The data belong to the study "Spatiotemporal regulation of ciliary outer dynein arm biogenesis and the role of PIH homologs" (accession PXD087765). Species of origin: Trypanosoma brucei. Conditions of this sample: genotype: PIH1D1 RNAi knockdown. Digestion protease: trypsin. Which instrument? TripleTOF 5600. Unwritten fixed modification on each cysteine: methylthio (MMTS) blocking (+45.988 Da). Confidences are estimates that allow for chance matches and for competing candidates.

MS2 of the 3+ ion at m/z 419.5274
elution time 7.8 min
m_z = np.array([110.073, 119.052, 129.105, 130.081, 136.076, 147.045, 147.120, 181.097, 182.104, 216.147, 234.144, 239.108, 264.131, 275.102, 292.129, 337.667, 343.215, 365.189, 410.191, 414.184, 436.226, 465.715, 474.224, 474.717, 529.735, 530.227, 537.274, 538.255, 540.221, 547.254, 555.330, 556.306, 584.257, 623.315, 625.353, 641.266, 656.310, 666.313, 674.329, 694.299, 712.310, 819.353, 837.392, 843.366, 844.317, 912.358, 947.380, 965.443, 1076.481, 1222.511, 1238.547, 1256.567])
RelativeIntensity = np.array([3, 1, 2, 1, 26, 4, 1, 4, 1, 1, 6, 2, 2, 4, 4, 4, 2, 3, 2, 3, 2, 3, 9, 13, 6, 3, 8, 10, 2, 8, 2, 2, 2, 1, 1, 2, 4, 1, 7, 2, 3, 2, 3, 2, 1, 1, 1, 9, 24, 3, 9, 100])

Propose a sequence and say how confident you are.
YQQYHTAMSK (prob. 99%)

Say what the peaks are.
110.07	Imm-H
129.11	y1-H2O+
136.08	Imm-Y
234.14	y2+
264.13	a2+
275.10	b2-NH3+
292.13	b2+
337.67	y6++
365.19	y3+
410.19	y7-H2O++
436.23	y4+
474.22	y8-H2O++
474.72	y8-NH3++
537.27	y5+
538.26	y9-H2O++
547.25	y9++
656.31	y6-H2O+
674.33	y6+
837.39	y7+
965.44	y8+
1076.48	y9-NH3+
1256.57	p+

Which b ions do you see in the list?
b2.

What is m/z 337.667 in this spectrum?
The peak at m/z 337.667 is assigned to y6++, which represents the last 6 residues (HTAMSK), charge 2+.

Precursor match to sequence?
The error is -4.1 ppm relative to the theoretical m/z of 419.5291.

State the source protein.
Methyltransferase, putative (Tb10.70.7570, Q38CH6), residues 386 to 395.